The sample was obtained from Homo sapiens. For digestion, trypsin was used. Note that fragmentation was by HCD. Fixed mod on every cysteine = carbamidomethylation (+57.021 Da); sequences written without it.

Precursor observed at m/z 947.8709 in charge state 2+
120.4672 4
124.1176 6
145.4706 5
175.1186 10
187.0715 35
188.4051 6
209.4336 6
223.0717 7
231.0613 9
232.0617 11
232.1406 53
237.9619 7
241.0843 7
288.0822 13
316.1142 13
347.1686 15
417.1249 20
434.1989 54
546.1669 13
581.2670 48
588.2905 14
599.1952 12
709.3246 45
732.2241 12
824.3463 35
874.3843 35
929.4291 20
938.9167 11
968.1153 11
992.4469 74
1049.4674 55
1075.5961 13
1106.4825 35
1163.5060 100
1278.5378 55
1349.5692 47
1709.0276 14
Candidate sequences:
  DDGEEADGGGPADQFSDGR - confident, 99%
PTMs: none | Calculated mass: 1893.7249 Da | Mass error: +1.2 ppm | Bonds covered: 16 of 18 | Observed mass: 1893.727 Da
Marked peaks: {"175.1186": "y1", "187.0715": "internal-GE", "231.0613": "b2", "232.1406": "y2", "288.0822": "b3", "316.1142": "internal-GEE", "347.1686": "y3", "417.1249": "b4", "434.1989": "y4", "546.1669": "b5", "581.2670": "y5", "599.1952": "b6-18", "709.3246": "y6", "732.2241": "b7", "824.3463": "y7", "992.4469": "y9", "1049.4674": "y10", "1106.4825": "y11", "1163.5060": "y12", "1278.5378": "y13", "1349.5692": "y14"}